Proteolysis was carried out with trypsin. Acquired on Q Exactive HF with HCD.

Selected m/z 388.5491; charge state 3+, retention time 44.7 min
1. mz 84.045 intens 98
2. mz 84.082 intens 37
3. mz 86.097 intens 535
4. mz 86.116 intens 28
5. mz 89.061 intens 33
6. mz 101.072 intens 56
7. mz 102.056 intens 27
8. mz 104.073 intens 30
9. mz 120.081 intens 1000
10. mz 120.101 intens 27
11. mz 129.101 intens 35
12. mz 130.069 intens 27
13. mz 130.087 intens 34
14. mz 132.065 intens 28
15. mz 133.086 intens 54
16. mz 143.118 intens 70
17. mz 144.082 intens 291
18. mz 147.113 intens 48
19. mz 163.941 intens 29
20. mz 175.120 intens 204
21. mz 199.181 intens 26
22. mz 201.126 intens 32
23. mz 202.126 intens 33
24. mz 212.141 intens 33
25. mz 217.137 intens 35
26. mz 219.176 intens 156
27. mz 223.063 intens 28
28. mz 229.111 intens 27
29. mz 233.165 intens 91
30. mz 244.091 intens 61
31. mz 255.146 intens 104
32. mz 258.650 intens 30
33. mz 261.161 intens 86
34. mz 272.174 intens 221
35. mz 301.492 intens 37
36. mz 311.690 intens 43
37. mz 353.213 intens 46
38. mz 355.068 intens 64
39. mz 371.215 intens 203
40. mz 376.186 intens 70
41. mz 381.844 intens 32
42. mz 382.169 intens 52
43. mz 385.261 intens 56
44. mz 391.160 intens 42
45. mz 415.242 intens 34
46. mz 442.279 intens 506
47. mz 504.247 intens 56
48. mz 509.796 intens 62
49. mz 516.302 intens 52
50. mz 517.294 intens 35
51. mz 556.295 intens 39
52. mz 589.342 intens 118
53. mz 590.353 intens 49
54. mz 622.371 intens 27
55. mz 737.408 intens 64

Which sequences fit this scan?
  LFDQAFGLPR: 99%

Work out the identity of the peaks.
- Imm-F, 120.08
- Imm-L/I, 86.10
- y4+, 442.28
- y2+, 272.17
- y1+, 175.12
- y5+, 589.34
- y2-NH3+, 255.15
- Imm-Q-NH3, 84.05
- a2+, 233.17
- b2+, 261.16
- b3+, 376.19
- y3+, 385.26
- Imm-Q, 101.07
- b4+, 504.25
- int(FDQ), 391.16

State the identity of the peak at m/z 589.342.
That peak, m/z 589.342, is y5+: the last 5 residues (FGLPR), charge 1+.